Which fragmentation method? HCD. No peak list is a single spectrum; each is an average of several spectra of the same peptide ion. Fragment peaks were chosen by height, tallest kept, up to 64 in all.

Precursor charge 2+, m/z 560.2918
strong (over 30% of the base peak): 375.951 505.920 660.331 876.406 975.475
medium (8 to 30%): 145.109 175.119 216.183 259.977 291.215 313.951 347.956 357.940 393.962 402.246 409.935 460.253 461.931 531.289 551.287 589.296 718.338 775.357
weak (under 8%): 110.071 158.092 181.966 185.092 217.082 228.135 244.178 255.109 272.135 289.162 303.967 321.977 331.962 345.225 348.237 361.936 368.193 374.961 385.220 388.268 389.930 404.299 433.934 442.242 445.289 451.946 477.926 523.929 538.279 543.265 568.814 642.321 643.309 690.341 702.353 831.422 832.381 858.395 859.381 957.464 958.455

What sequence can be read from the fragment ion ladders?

From precursor m/z 560.2918 and charge 2+, the neutral mass comes to 1118.569 Da.

Take water plus a proton (19.018) as the start and read the y series from the C-terminus:
y1 175.119: +156.101 = R
y2 289.162: +114.043 = N
y3 402.246: +113.084 = L/I
y4 531.289: +129.043 = E
y5 660.331: +129.042 = E
y6 775.357: +115.026 = D
y7 876.406: +101.049 = T
Difference between MH+ and the last y ion: 243.17 = V with the terminal +144.10

b series read N-terminus first; origin at a proton (1.007):
b1 244.178: +243.171 = V with the terminal +144.10
b2 345.225: +101.047 = T
b3 460.253: +115.028 = D
b4 589.296: +129.043 = E
b5 718.338: +129.042 = E
b6 831.422: +113.084 = L/I
Mass difference, last b ion to MH+ minus H2O: 270.14 = perhaps N + R (order unknown)

For the matched peptide, (+144.10)-VTDEELNR, the calculated mass is 1118.569 Da. The masses do not tell L from I, so that choice is not read from the ladders.

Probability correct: 99%
Interpreted peaks: 175.119 [y1+]; 289.162 [y2+]; 402.246 [y3+]; 531.289 [y4+]; 660.331 [y5+]; 775.357 [y6+]; 876.406 [y7+]; 244.178 [b1+]; 345.225 [b2+]; 460.253 [b3+]; 589.296 [b4+]; 718.338 [b5+]; 831.422 [b6+]; 158.092 [y1-NH3+]; 272.135 [y2-NH3+]; 385.220 [y3-NH3+]; 642.321 [y5-H2O+]; 643.309 [y5-NH3+]; 858.395 [y7-H2O+]; 859.381 [y7-NH3+]; 442.242 [b3-H2O+]; 216.183 [a1+]; 690.341 [a5+]; 551.287 [precursor-H2O++]; 217.082 [internal TD]; 228.135 [internal LN]; 145.109 [intact tag]